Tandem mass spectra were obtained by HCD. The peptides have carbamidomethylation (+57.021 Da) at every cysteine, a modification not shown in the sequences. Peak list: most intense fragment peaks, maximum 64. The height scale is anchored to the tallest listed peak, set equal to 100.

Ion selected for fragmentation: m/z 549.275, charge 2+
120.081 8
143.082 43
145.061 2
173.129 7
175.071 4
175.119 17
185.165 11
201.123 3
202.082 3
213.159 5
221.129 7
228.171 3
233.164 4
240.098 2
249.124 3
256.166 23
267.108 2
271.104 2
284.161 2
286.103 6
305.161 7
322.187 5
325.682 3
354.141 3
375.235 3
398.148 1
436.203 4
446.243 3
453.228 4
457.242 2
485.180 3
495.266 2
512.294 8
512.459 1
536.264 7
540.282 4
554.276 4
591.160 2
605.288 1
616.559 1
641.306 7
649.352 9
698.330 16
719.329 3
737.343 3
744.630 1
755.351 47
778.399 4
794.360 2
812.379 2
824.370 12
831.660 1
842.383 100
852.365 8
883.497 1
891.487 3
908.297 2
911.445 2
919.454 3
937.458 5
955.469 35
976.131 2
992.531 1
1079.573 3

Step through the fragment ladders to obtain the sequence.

Precursor at m/z 549.275 and 2+, hence neutral mass 1096.535 Da.

We read the y series from the C-terminus, starting from water plus a proton (19.018):
y1 175.119: +156.101 = R
y2 322.187: +147.068 = F
y3 453.228: +131.041 = M
y4 554.276: +101.048 = T
y5 641.306: +87.030 = S
y6 698.330: +57.024 = G
y7 755.351: +57.021 = G
y8 842.383: +87.032 = S
y9 955.469: +113.086 = L/I
From the end of the y ladder to the whole peptide (MH+): 142.07 = possibly A + A

In the b series, reading runs from the N-terminus and begins at a proton (1.007):
b? 143.082: +142.075 = possibly A + A
b? 256.166: +113.084 = L/I
b? 457.242: +201.076 = maybe N + S; order not shown

What the steps support is [gap 142.075]LSGGSTMFR; they leave the rest open. Any L could be I.

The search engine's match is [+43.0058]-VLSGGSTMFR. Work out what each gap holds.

142.075 = [+43.0058]-V (calculated 142.074)
The whole peptide comes to 1096.534 Da, against 1096.535 measured.

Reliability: confident
Peak identities:
m/z 120.081: imm. F
m/z 143.082: b1
m/z 145.061: int SG
m/z 173.129: int LS-CO
m/z 175.119: y1
m/z 201.123: int LS
m/z 202.082: int SGG
m/z 228.171: a2
m/z 256.166: b2
m/z 305.161: y2-NH3
m/z 322.187: y2
m/z 436.203: y3-NH3
m/z 453.228: y3
m/z 457.242: b5
m/z 536.264: y4-H2O
m/z 554.276: y4
m/z 641.306: y5
m/z 698.330: y6
m/z 737.343: y7-H2O
m/z 755.351: y7
m/z 824.370: y8-H2O
m/z 842.383: y8
m/z 937.458: y9-H2O
m/z 955.469: y9